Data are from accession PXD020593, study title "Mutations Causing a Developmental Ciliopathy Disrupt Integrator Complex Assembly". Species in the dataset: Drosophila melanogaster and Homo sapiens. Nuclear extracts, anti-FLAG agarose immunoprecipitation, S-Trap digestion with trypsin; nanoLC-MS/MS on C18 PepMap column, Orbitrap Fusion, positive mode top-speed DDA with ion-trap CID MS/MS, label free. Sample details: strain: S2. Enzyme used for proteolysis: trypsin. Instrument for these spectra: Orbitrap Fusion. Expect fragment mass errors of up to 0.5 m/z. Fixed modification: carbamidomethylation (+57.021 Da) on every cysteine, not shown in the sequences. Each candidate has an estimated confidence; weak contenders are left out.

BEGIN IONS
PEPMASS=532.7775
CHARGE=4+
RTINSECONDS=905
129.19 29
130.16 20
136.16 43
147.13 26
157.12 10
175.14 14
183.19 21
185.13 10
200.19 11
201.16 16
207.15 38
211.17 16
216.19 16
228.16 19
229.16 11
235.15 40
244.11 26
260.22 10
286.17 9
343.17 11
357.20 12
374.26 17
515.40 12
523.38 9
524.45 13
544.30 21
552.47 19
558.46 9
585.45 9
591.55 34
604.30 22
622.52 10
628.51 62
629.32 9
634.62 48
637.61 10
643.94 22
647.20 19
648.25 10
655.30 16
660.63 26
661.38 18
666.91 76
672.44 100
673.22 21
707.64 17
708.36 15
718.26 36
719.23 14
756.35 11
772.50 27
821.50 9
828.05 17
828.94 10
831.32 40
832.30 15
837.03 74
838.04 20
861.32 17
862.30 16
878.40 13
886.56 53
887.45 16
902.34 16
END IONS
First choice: LNEVEEKERAEEQGINLK, 99%
PTMs: none
Monoisotopic mass: 2127.0808 Da
Precursor mass error: +0.1 ppm
Bond coverage: 11 of 17
Source protein: DNA topoisomerase 2 (Top2, P15348)
Precursor neutral mass: 2127.081 Da
Order not shown by the fragments: L1-N2, E6-K7, E8-E12
Fragment ions: y(1) 147.13 | y(2) 260.22 | y(3) 374.26 | y(5) 544.30 | y(6) 672.44 | y(11)++ 643.94 | y(13)++ 772.50 | y(14)++ 837.03 | y(15)++ 886.56 | y(15)+++ 591.55 | y(16)+++ 634.62 | b(2) 228.16 | b(3) 357.20 | b(14)++ 821.50 | a(2) 200.19